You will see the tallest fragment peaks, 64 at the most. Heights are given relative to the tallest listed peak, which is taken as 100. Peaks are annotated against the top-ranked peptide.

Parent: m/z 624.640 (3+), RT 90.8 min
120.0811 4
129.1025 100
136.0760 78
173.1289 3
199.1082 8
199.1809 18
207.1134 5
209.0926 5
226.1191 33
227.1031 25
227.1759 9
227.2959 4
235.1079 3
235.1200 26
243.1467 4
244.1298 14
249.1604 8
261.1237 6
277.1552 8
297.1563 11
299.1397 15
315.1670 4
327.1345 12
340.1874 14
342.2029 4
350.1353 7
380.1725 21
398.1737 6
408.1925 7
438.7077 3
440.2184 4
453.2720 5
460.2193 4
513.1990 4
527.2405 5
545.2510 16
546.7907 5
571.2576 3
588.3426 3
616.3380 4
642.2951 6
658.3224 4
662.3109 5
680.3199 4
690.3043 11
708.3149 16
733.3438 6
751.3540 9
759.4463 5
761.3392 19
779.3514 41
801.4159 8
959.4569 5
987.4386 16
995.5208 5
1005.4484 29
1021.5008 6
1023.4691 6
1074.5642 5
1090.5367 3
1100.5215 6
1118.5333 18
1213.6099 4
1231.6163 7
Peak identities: {"y2": 244.1298, "y3": 315.1670, "b2": 235.1200, "b4": 545.2510, "b5": 708.3149, "b6": 779.3514, "b7(2+)": 438.7077, "b8": 1005.4484, "b9": 1118.5333, "b10": 1231.6163, "y1-H2O": 129.1025, "y2-H2O": 226.1191, "y2-NH3": 227.1031, "y3-H2O": 297.1563, "y4-H2O": 460.2193, "b3-H2O": 380.1725, "b4-H2O": 527.2405, "b5-H2O": 690.3043, "b6-H2O": 761.3392, "b8-H2O": 987.4386, "b9-H2O": 1100.5215, "b10-H2O": 1213.6099, "a5": 680.3199, "a6": 751.3540, "a9": 1090.5367, "internal LL-CO": 199.1809, "internal YA-CO": 207.1134, "internal LL": 227.1759, "internal YA": 235.1079, "internal LY-CO": 249.1604, "internal PY": 261.1237, "internal LY": 277.1552, "internal YY-CO": 299.1397, "internal YY": 327.1345, "internal PEL": 340.1874, "internal YYA": 398.1737, "internal PYF": 408.1925, "internal LYY": 440.2184, "internal PELL": 453.2720, "internal PYFY": 571.2576, "internal PELLY": 616.3380, "internal PYFYA": 642.2951, "F immonium": 120.0811, "Y immonium": 136.0760}
Peptide call: HPYFYAPELLYYAN(-17.03)K - 0.70; or another sequence or form - 0.30
Neutral mass: 1870.898 Da

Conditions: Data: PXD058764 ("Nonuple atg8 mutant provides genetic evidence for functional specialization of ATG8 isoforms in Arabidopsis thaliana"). Material from Arabidopsis thaliana was analysed. Experimental condition: strain: Col-0; material: seedlings, 7-day-old; extract: streptavidin pull-down of biotinylated proteins, on-bead trypsin digest. Enzyme: trypsin. Which instrument and fragmentation? Orbitrap Exploris 480 and HCD.